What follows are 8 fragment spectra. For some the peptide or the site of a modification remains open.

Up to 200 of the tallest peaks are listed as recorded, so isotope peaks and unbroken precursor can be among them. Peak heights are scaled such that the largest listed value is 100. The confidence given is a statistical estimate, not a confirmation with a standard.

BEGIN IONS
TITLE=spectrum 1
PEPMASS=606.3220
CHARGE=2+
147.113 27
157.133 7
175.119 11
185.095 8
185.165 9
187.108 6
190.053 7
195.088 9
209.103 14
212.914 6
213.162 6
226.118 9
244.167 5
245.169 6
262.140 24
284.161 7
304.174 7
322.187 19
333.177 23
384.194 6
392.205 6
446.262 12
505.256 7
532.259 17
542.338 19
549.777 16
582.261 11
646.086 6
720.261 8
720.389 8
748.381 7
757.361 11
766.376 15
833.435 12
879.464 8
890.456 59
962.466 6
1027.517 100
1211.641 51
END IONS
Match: IAHGNSSVLADK
Probability: 99%
Other possibilities: n/a
Chemical formula: C51H86N16O18 | Explained intensity: 71% | Protein: Monofunctional C1-tetrahydrofolate synthase, mitochondrial (MTHFD1L, Q6UB35) | Organism: Homo sapiens
Fragment assignments: 147.113 y1, 157.133 a2, 187.108 int(SV), 195.088 int(HG), 209.103 int(AH), 262.140 y2, 304.174 b3-H2O, 322.187 b3, 333.177 y3, 446.262 y4, 505.256 y10-H2O^2+, 549.777 y11^2+, 748.381 b8-H2O, 766.376 b8, 833.435 y8, 879.464 b9, 890.456 y9, 1027.517 y10, 1211.641 precursor

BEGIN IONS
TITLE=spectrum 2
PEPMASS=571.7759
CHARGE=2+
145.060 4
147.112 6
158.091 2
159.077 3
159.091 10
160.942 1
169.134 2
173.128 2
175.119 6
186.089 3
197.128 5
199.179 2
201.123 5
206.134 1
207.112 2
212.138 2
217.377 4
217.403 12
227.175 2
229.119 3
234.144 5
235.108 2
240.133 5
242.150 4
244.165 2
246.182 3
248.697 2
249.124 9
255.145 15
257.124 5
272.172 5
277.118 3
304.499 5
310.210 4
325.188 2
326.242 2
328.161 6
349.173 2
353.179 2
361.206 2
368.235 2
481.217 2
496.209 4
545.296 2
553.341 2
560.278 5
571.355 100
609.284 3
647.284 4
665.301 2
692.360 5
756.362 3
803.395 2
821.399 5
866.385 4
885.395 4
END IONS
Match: GTVEFIM(ox)DSK
Probability: 99%
Other possibilities: n/a
Chemical formula: C49H79N11O18S | Explained intensity: 15% | Protein: Methylcrotonoyl-CoA carboxylase subunit alpha, mitochondrial (MCCC1, Q96RQ3) | Organism: Homo sapiens
Fragment assignments: 147.112 y1, 159.077 b2, 234.144 y2, 240.133 b3-H2O, 349.173 y3, 496.209 y4, 545.296 y5-CH4SO, 609.284 y5, 692.360 y6-CH4SO, 756.362 y6, 821.399 y7-CH4SO, 885.395 y7

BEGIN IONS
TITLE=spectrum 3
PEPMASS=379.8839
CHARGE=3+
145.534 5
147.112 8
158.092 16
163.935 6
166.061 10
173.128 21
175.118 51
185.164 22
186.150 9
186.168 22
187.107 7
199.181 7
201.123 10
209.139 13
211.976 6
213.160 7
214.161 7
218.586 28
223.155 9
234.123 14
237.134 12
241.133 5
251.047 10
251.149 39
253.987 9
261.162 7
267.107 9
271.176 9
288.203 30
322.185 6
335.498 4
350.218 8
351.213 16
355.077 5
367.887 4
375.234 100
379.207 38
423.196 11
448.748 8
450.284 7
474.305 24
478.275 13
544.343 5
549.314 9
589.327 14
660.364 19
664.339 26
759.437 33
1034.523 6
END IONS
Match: GALHVADVSLR
Probability: 99%
Other possibilities: n/a
Chemical formula: C49H84N16O15 | Explained intensity: 65% | Protein: Acetyl-CoA carboxylase 1 (ACACA, Q13085) | Organism: Homo sapiens
Fragment assignments: 158.092 y1-NH3, 173.128 int(SL-CO), 175.118 y1, 187.107 int(VS), 201.123 int(SL), 209.139 int(HV-CO), 223.155 int(LH-CO), 237.134 int(HV), 251.149 int(LH), 271.176 y2-NH3, 288.203 y2, 322.185 int(ALH), 350.218 int(LHV), 375.234 y3, 423.196 int(HVAD), 448.748 y8^2+, 450.284 a5, 474.305 y4, 478.275 b5, 549.314 b6, 589.327 y5, 660.364 y6, 664.339 b7, 759.437 y7

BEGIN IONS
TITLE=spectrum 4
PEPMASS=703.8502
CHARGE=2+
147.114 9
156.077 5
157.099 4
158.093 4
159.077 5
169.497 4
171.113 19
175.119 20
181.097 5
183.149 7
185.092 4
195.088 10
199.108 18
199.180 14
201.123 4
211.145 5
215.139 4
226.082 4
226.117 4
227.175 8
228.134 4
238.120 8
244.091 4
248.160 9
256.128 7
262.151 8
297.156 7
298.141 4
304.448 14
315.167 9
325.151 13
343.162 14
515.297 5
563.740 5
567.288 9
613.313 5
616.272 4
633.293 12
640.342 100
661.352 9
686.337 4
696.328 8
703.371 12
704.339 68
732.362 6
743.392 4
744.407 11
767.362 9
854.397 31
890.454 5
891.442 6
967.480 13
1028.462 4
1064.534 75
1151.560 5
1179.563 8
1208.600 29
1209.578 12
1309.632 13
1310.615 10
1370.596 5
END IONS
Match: PTGSPLSAEFSGTR
Probability: 99%
Other possibilities: n/a
Chemical formula: C60H95N17O22 | Explained intensity: 45% | Protein: Tensin-3 (TNS3, Q68CZ2) | Organism: Homo sapiens
Fragment assignments: 158.093 y1-NH3, 159.077 int(TG), 171.113 a2, 175.119 y1, 181.097 b2-H2O, 183.149 int(PL-CO), 185.092 int(SP), 199.108 b2, 201.123 int(LS), 211.145 int(PL), 228.134 a3, 238.120 b3-H2O, 256.128 b3, 315.167 a4, 325.151 b4-H2O, 343.162 b4, 567.288 y5, 696.328 y6, 767.362 y7, 854.397 y8, 967.480 y9, 1064.534 y10, 1151.560 y11, 1208.600 y12, 1309.632 y13

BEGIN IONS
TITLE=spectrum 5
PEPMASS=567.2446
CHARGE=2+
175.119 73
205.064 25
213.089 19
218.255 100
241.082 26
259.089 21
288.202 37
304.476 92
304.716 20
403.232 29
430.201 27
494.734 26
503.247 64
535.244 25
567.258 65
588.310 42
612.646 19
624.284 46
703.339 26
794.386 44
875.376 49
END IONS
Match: EEGDDGQDLR
Probability: 90%
Other possibilities: n/a
Chemical formula: C43H68N14O22 | Explained intensity: 35% | Protein: A-kinase anchor protein 13 (AKAP13, Q12802) | Organism: Homo sapiens
Fragment assignments: 175.119 y1, 241.082 b2-H2O, 259.089 b2, 288.202 y2, 403.232 y3, 588.310 y5, 703.339 y6, 875.376 y8

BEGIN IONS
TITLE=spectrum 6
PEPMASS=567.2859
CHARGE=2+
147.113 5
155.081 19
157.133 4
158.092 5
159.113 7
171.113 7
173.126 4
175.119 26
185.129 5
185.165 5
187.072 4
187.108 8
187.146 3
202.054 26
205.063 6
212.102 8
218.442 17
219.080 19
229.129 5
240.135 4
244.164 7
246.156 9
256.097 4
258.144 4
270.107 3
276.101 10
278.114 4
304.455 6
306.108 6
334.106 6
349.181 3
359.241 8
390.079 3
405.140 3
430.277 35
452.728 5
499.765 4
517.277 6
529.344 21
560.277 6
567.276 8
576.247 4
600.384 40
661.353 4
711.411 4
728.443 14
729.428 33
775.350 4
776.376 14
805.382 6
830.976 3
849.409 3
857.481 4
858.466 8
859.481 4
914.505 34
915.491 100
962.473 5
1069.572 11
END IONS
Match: AM(ox)GEQ(deam)AVALAR
Probability: 98%
Other possibilities: n/a
Chemical formula: C46H80N14O17S | Explained intensity: 59% | Protein: Propionyl-CoA carboxylase alpha chain, mitochondrial (PCCA, P05165) | Organism: Homo sapiens
Fragment assignments: 155.081 b2-CH4SO, 157.133 int(AL-CO), 158.092 y1-NH3, 171.113 int(AV), 175.119 y1, 185.129 int(AL), 187.072 int(GE), 205.063 int(M(ox)G), 212.102 b3-CH4SO, 219.080 b2, 229.129 y2-NH3, 246.156 y2, 276.101 b3, 334.106 int(M(ox)GE), 359.241 y3, 405.140 b4, 430.277 y4, 529.344 y5, 600.384 y6, 729.428 y7, 858.466 y8, 915.491 y9

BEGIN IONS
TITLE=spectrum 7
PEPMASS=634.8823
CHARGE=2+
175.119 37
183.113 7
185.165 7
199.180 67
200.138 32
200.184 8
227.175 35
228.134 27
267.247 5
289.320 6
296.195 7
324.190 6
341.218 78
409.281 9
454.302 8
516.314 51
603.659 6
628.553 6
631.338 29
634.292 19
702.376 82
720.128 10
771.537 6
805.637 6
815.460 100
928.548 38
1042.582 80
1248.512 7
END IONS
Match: IINLRHFK(lac)R
Probability: 55%
Other possibilities: IINLHRFK(lac)R (15%); another sequence or form (30%)
Fragment assignments (top candidate): 175.119 y1, 199.180 a2, 200.138 int(IN-CO), 200.184 a2 iso1, 227.175 b2, 228.134 int(IN), 324.190 b3-NH3, 341.218 b3, 454.302 b4, 815.460 y5, 928.548 y6, 1042.582 y7

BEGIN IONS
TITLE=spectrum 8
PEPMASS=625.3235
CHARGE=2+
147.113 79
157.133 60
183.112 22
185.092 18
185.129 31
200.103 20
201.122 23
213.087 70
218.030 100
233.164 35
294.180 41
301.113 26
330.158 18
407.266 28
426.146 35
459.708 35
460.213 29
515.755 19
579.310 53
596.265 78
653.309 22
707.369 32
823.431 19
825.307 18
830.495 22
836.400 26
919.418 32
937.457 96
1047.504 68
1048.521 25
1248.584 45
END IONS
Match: LAQTEQGDIFK
Probability: 99%
Other possibilities: n/a
Chemical formula: C55H88N14O19 | Explained intensity: 46% | Protein: Splicing factor 3B subunit 3 (SF3B3, Q15393) | Organism: Homo sapiens
Fragment assignments: 147.113 y1, 157.133 a2, 185.129 b2, 200.103 int(AQ), 294.180 y2, 301.113 int(QGD), 407.266 y3, 579.310 y5, 707.369 y6, 836.400 y7, 937.457 y8, 1047.504 y9-H2O

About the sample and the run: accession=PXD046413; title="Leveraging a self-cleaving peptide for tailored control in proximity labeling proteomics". This one is from Homo sapiens. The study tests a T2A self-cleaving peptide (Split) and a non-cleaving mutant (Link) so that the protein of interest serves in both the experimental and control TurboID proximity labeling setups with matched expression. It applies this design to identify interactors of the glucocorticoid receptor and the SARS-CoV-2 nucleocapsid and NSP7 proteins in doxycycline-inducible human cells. Proteolysis was carried out with trypsin. MS used: Q Exactive HF. Note that fragments of known charge are reported as if singly charged.